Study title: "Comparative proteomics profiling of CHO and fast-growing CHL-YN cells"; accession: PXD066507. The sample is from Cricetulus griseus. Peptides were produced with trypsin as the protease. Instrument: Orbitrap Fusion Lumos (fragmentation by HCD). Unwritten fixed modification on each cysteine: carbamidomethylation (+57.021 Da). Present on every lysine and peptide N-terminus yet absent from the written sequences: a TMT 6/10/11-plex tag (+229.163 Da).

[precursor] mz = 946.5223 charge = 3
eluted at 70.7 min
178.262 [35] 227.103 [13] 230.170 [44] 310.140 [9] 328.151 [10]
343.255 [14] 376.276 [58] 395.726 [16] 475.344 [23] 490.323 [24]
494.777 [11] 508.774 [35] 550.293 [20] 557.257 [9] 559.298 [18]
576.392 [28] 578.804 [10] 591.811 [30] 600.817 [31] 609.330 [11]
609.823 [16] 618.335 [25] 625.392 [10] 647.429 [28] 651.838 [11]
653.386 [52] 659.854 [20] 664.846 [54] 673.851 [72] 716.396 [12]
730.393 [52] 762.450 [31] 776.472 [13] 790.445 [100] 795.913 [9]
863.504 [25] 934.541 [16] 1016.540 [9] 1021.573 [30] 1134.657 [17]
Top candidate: IFYHPETTQLMILSASEATVK (near certain, 99%)
Modifications: only the fixed ones
Molecular formula: C124[13C]8H211N27[15N]2O37S
Precursor error: +0.0 ppm
Bonds covered: 19 of 20
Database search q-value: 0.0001
Measured neutral mass: 2836.545 Da
Residues whose order the peaks leave open: P5-E6
Assigned peaks:
376.28 y1
475.34 y2
576.39 y3
647.43 y4
776.47 y5
863.50 y6
934.54 y7
1021.57 y8
1134.66 y9
343.26 b1
490.32 b2
653.39 b3
790.45 b4
395.73 b4++
1016.54 b6
508.77 b6++
559.30 b7++
609.82 b8++
673.85 b9++
730.39 b10++
795.91 b11++
550.29 b7-H2O++
600.82 b8-H2O++
664.85 b9-H2O++
625.39 a3
762.45 a4
227.10 int(PE)
310.14 int(PET-H2O)
328.15 int(PET)
557.26 int(PETTQ)
230.17 cleaved tag